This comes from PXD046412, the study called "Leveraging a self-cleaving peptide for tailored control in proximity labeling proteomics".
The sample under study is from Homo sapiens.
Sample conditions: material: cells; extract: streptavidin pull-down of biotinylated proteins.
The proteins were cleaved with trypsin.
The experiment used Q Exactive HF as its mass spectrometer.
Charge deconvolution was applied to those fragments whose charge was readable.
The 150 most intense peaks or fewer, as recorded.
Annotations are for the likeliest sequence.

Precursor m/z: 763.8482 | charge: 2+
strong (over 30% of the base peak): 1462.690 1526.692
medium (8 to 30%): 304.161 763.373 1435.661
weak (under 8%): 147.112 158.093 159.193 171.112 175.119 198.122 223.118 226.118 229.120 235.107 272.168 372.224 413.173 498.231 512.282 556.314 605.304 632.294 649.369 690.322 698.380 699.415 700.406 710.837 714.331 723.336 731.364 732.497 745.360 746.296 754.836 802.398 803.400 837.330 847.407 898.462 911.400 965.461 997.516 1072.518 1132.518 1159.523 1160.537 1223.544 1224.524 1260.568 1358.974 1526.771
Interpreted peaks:
* 304.161 = y2
* 175.119 = y1
* 1223.544 = b10
* 965.461 = y8
* 1159.523 = b10-CH4SO
* 802.398 = y7
* 158.093 = y1-NH3
* 754.836 = precursor-H2O(2+)
* 690.322 = y11(2+)
* 632.294 = y5
First choice: M(ox)REEYGIQAEER
ID confidence: strong
Modified residues: oxidation on M1 | Molecular formula: C62H99N19O24S | Matched intensity: 13% | From protein: Synemin (SYNM, O15061) | Organism: Homo sapiens | Measured neutral mass: 1525.682 Da | Order not fixed by the main ion series: R2-E4, G6-I7, Q8-E10